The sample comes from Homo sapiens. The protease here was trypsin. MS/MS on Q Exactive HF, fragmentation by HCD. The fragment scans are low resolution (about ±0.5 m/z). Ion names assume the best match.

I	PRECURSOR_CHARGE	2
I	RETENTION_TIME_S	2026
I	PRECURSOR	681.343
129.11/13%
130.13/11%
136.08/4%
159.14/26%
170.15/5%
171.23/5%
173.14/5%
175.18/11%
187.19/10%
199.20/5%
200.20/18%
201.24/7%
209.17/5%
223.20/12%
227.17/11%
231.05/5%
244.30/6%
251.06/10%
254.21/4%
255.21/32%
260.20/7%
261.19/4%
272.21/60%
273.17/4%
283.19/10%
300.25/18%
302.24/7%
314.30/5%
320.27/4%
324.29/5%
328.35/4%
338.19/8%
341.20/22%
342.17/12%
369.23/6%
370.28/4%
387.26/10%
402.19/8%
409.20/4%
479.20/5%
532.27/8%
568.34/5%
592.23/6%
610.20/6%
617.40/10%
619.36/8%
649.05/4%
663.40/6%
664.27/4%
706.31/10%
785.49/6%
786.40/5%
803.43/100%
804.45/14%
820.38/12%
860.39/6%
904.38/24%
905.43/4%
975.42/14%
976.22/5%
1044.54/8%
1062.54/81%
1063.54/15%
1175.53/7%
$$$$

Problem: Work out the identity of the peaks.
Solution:
* 175.18 = y1 +R
* 532.27 = y6
* 619.36 = y7 +S
* 706.31 = y8 +S
* 803.43 = y9 +P
* 402.19 = y9++
* 904.38 = y10 +T
* 975.42 = y11 +A
* 1062.54 = y12 +S
* 1175.53 = y13 +L
* 300.25 = b2 +WL
* 387.26 = b3 +S
* 785.49 = y9-H2O
* 1044.54 = y12-H2O
* 283.19 = b2-NH3
* 369.23 = b3-H2O
* 272.21 = a2
* 804.45 = y9 iso1
* 905.43 = y10 iso1
* 976.22 = y11 iso1
* 1063.54 = y12 iso1

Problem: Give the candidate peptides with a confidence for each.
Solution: WLSATPSSGASAAR (0.99)

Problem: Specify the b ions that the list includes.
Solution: b2 and b3.

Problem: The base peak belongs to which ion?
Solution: The m/z 803.43 peak is y9, meaning the last 9 residues (PSSGASAAR), charge 1+.